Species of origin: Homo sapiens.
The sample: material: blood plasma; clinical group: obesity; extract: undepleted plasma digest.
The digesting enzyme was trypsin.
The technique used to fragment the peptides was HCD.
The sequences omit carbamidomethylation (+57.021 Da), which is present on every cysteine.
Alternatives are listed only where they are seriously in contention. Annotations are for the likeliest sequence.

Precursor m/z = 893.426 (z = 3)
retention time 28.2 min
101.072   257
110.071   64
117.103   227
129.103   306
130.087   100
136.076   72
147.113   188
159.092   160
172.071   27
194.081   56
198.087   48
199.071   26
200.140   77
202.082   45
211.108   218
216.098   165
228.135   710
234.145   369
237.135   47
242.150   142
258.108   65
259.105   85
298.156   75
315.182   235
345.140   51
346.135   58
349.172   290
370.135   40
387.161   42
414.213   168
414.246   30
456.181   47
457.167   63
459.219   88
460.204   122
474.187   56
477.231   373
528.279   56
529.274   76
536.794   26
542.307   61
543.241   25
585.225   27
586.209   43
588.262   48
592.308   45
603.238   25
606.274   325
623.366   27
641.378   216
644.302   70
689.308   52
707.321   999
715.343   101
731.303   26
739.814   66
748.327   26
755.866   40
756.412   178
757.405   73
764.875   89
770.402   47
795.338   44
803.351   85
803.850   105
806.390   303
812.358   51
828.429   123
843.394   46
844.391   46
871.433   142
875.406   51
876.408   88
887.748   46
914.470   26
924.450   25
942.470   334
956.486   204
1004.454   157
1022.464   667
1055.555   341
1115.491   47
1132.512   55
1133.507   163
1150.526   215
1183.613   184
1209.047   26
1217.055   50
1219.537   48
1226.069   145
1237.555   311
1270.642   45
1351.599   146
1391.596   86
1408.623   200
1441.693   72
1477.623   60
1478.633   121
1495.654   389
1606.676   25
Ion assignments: imm(Q) (101.072) | y1-H2O (129.103) | y1-NH3 (130.087) | y1 (147.113) | imm(W) (159.092) | int(GN) (172.071) | int(QS-H2O) (198.087) | a2 (200.140) | int(NS) (202.082) | b2-NH3 (211.108) | int(QS) (216.098) | b2 (228.135) | y2 (234.145) | int(LQ) (242.150) | int(QE) (258.108) | int(SGN) (259.105) | int(WK) (315.182) | int(SQE) (345.140) | int(SGNS) (346.135) | y3 (349.172) | int(QSGN) (387.161) | b3 (414.213) | y4-H2O (459.219) | y4-NH3 (460.204) | int(TEQD) (474.187) | y4 (477.231) | b9²⁺ (528.279) | int(WKVD) (529.274) | b4 (542.307) | y5-H2O (588.262) | b10²⁺ (592.308) | y5 (606.274) | b5-H2O (623.366) | b5 (641.378) | y6-H2O (689.308) | y6 (707.321) | y14-NH3²⁺ (739.814) | y14²⁺ (748.327) | b14-H2O²⁺ (755.866) | b6 (756.412) | b14²⁺ (764.875) | y15-H2O²⁺ (803.351) | y15-NH3²⁺ (803.850) | y7 (806.390) | y15²⁺ (812.358) | b7 (871.433) | y8-H2O (875.406) | precursor-NH3³⁺ (887.748) | a8 (914.470) | b8-H2O (924.450) | b8 (942.470) | y9-H2O (1004.454) | y9 (1022.464) | b9 (1055.555) | y10-H2O (1132.512) | y10-NH3 (1133.507) | y10 (1150.526) | b10 (1183.613) | y22-H2O²⁺ (1217.055) | y11-H2O (1219.537) | y22²⁺ (1226.069) | y11 (1237.555) | b11 (1270.642) | y12 (1351.599) | y13-NH3 (1391.596) | y13 (1408.623) | y14-NH3 (1478.633) | y14 (1495.654) | y15-NH3 (1606.676)
Top hit: VQWKVDN[Deamidated]ALQSGNSQESVTEQDSK (99%)
Intensity explained: 85%